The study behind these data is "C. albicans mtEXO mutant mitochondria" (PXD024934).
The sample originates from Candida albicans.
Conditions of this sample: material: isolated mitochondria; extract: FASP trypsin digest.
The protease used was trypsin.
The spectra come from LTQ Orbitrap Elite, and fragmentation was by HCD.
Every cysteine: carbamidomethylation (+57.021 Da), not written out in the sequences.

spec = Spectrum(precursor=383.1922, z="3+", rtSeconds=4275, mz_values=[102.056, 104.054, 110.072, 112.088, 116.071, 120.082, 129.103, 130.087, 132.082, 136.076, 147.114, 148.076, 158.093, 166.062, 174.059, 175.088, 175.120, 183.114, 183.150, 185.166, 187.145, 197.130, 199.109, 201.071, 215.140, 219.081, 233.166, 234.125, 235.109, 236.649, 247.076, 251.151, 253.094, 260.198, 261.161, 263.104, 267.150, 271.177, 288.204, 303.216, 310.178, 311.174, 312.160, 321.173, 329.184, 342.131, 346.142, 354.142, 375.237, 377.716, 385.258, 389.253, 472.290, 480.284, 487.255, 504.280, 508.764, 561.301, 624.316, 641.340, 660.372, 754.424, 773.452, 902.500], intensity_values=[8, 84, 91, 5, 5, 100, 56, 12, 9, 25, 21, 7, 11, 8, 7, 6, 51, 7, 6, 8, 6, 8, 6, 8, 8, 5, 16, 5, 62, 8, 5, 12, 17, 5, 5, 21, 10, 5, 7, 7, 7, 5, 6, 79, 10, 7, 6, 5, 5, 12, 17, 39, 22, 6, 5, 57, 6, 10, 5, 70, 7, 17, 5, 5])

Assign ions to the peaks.
mz,ion
104.054,imm. M
110.072,imm. H
112.088,imm. R-NH3
120.082,imm. F
158.093,y1-NH3
175.120,y1
187.145,int(TI-CO)
197.130,int(TI-H2O)
215.140,int(TI)
219.081,a2
233.166,int(FI-CO)
235.109,int(DF-CO)
247.076,b2
251.151,int(IH)
253.094,int(HD)
261.161,int(FI)
263.104,int(DF)
271.177,y2-NH3
288.204,y2
321.173,y5++
354.142,int(HDT)
377.716,y6++
389.253,y3
487.255,y4-NH3
504.280,y4
508.764,y8++
624.316,y5-NH3
641.340,y5
754.424,y6

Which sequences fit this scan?
MDFIHDTIR - 0.99

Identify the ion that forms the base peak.
m/z 120.082 = imm. F; the immonium ion of phenylalanine.

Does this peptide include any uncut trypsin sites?
No.

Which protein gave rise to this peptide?
Ubiquinone biosynthesis O-methyltransferase, mitochondrial (COQ3, O93995), residues 80 to 88.